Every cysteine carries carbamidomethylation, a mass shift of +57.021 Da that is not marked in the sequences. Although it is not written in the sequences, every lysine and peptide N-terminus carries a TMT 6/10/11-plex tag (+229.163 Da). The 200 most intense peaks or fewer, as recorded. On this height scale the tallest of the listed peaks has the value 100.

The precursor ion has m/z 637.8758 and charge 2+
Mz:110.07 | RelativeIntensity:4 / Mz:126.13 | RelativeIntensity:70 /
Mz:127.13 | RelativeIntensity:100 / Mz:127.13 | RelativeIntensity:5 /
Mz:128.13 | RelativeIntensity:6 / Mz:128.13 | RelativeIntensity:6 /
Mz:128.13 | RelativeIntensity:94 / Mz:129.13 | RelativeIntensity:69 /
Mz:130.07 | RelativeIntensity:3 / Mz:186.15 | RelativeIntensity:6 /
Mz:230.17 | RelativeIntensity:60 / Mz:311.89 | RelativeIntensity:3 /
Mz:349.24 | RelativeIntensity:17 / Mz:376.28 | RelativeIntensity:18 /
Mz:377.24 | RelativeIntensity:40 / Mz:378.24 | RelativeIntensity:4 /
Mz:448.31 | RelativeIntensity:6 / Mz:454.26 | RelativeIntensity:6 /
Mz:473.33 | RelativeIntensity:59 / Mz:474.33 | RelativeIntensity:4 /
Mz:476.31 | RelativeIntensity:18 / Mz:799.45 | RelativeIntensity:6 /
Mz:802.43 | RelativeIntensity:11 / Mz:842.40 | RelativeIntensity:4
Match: FVPNDPK
Reliability: 99%
Next best: none
Modifications: only the fixed ones; Chemical formula: C54[13C]8H97N11[15N]2O15; Error: -5.2 ppm; Matched intensity: 96%; Neutral mass: 1273.737 Da; Order taken from the database: P3-D5
Annotated peaks: 376.28 -> y1, 473.33 -> y2, 799.45 -> y5, 377.24 -> b1, 476.31 -> b2, 802.43 -> b5, 349.24 -> a1, 448.31 -> a2, 230.17 -> whole tag, 126.13 -> reporter, 127.13 -> reporter, 127.13 -> reporter, 128.13 -> reporter, 128.13 -> reporter, 128.13 -> reporter, 129.13 -> reporter, 378.24 -> b1 iso1, 474.33 -> y2 iso1

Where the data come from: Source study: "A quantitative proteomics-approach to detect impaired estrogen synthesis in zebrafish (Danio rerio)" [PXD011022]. The specimen is from Danio rerio. Experimental condition: material: liver; time: 21 days exposure. Proteins were subjected to digestion with trypsin. Mass spectrometer used: Q Exactive.